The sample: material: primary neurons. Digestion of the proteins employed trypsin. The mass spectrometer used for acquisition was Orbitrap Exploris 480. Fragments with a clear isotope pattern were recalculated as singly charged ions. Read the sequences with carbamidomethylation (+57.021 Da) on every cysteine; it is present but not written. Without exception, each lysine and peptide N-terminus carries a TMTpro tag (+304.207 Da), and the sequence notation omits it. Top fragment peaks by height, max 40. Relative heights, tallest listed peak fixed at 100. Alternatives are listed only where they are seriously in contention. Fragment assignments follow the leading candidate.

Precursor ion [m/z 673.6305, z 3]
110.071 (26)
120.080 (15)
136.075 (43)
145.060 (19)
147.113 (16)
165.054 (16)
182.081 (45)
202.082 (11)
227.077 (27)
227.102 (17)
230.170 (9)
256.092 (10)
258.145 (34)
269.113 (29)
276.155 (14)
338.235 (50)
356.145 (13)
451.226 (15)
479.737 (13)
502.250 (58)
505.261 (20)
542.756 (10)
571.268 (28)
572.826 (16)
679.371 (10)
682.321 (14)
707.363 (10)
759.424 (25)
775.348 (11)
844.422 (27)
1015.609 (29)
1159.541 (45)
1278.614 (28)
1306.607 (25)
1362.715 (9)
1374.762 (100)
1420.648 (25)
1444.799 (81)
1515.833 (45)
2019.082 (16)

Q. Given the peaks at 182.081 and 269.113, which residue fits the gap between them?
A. The gap equals 87.032 and corresponds to serine (S), which has a residue mass of 87.032.

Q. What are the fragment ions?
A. y1 +Y (182.081), y2 +S (269.113), b6 (707.363), b7 +H (844.422), b8^2 +G (451.226), b9^2 +G (479.737), b12 +GSG (1159.541), b13 +F (1306.607), b14^2 +G (682.321), b15 +G (1420.648), b16^2 +E (775.348), b11-H2O^2 (542.756), b12-H2O^2 (571.268), a6 (679.371), a13 (1278.614), internal GSG (202.082), imm. H (110.071), imm. F (120.080), imm. Y (136.075)

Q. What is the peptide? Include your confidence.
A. GGSGGSHGGGSGFGGESGGSY [99%]

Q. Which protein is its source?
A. Keratin, type I cytoskeletal 9 (KRT9, P35527, Homo sapiens), residues 580 to 600.